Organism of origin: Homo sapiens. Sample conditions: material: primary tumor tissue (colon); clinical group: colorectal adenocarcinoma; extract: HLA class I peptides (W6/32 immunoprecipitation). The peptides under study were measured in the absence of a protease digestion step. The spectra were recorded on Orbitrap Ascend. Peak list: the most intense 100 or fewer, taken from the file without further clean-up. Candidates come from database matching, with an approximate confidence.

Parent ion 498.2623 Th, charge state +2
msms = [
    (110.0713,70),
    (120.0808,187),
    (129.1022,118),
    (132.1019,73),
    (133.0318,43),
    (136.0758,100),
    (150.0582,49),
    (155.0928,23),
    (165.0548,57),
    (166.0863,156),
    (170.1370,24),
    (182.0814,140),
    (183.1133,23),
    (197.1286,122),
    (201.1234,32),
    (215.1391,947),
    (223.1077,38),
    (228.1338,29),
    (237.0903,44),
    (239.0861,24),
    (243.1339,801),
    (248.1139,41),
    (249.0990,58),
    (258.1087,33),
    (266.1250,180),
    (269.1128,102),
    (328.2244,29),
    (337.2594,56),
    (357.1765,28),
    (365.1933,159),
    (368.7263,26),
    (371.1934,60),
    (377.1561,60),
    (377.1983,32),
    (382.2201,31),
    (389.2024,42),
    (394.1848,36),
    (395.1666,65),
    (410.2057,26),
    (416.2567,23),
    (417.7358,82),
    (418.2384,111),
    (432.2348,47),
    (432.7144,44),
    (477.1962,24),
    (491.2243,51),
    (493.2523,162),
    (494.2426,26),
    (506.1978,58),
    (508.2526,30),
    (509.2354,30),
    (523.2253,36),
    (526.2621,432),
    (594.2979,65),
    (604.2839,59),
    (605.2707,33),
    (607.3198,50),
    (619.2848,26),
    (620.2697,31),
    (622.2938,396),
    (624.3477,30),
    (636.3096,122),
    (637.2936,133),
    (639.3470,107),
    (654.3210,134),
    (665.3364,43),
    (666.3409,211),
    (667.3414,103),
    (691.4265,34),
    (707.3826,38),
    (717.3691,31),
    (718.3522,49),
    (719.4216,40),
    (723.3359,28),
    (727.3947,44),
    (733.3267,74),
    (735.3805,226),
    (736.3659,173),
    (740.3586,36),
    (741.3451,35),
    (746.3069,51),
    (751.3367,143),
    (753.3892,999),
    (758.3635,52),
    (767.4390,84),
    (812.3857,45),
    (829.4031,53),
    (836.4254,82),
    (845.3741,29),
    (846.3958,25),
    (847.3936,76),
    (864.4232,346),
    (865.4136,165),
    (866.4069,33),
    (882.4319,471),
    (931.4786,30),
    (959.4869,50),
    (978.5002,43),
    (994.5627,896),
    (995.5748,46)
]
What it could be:
#1 LEVQHQEL | 99%
Chemical formula: C43H70N12O15 | Monoisotopic mass: 994.5084 Da | Error: +1.7 ppm | Share of listed intensity explained: 57% | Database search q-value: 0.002 | From protein: Unconventional myosin-VIIb (MYO7B, Q6PIF6) | Location: 359-366 | Organism: Homo sapiens | Order not fixed by the main ion series: none
Fragment matches: 110.0713 [imm. H], 132.1019 [y1], 215.1391 [a2], 228.1338 [int(VQ)], 243.1339 [b2], 258.1087 [int(QE)], 266.1250 [int(QH)], 357.1765 [int(EVQ)], 365.1933 [int(VQH)], 371.1934 [y3-18], 377.1561 [int(HQE-18)], 377.1983 [y6(2+)], 389.2024 [y3], 394.1848 [int(QHQ)], 395.1666 [int(HQE)], 432.7144 [b7(2+)], 493.2523 [int(VQHQ)], 508.2526 [y4-18], 509.2354 [y4-17], 523.2253 [int(QHQE)], 526.2621 [y4], 607.3198 [b5], 636.3096 [y5-18], 637.2936 [y5-17], 654.3210 [y5], 707.3826 [a6], 717.3691 [b6-18], 718.3522 [b6-17], 735.3805 [b6], 736.3659 [y6-17], 753.3892 [y6], 836.4254 [a7], 847.3936 [b7-17], 864.4232 [b7], 865.4136 [y7-17], 882.4319 [y7]